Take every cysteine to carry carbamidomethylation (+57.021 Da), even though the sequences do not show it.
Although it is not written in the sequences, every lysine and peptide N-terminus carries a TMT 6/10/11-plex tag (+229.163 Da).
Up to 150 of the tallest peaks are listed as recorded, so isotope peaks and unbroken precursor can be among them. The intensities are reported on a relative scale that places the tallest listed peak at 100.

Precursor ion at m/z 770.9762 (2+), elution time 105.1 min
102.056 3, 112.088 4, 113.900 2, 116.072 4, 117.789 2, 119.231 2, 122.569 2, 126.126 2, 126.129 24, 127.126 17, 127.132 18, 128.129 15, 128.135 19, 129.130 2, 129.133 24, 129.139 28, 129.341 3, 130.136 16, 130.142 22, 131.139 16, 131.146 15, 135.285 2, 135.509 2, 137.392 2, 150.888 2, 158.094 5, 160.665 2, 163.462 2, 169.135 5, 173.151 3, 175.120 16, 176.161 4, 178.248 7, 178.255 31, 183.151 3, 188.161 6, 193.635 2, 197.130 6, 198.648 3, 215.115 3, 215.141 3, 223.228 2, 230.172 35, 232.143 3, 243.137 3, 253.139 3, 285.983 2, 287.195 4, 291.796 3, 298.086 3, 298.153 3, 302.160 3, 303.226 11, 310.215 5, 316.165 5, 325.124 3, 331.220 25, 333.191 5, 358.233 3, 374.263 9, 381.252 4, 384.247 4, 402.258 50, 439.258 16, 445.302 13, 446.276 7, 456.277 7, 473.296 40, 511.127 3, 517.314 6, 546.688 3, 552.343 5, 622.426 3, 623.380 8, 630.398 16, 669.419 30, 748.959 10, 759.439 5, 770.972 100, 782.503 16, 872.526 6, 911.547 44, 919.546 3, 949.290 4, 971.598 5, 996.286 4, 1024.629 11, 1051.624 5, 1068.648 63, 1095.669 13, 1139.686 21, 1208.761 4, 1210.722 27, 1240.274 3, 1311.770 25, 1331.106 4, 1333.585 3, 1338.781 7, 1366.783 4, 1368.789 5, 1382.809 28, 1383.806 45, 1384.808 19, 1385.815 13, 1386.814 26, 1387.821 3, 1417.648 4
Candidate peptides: {"TAAPVLEIALTGR": "99%"}
Modifications: only the fixed ones
Formula: C66[13C]4H122N17[15N]O20
Precursor mass error: +12.4 ppm
Share of listed intensity explained: 72%
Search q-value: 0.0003
Protein match: DNA mismatch repair protein MutS (mutS, B8FWE9)
Position in protein: 38-50
Taxon: Desulfitobacterium hafniense
Residues whose order the peaks leave open: none
Annotated peaks: y1 175.120, y2 232.143, y3 333.191, y4 446.276, y5 517.314, y6 630.398, y7 759.439, y8 872.526, y9 971.598, y10 1068.648, y11 1139.686, y12 1210.722, b1 331.220, b2 402.258, b3 473.296, b5 669.419, b6 782.503, b7 911.547, b8 1024.629, b9 1095.669, b10 1208.761, y1-NH3 158.094, y2-NH3 215.115, y3-NH3 316.165, y10-NH3 1051.624, b2-H2O 384.247, b4-H2O 552.343, a1 303.226, a2 374.263, a3 445.302, prec 2+ 770.972, int. PV-CO 169.135, int. PV 197.130, int. LT 215.141, int. LE 243.137, int. PVL 310.215, int. APVL 381.252, int. PVLE 439.258, int. PVLEIA 623.380, immonium E 102.056, immonium R-NH3 112.088, cleaved tag 230.172, reporter ion 126.126, reporter ion 126.129, reporter ion 127.126, reporter ion 127.132, reporter ion 128.129, reporter ion 128.135, reporter ion 129.130, reporter ion 129.133, reporter ion 129.139, reporter ion 130.136, reporter ion 130.142, reporter ion 131.139, reporter ion 131.146

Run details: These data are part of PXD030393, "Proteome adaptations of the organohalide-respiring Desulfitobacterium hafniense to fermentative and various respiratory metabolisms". The sample material stems from Desulfitobacterium hafniense DCB-2. Sample details: strain: DCB-2; material: cells; extract: OFF-Gel peptide fraction; fraction: 05. The protein sample was treated with trypsin for digestion. The instrument in this experiment was Orbitrap Fusion Lumos; ions were fragmented by HCD.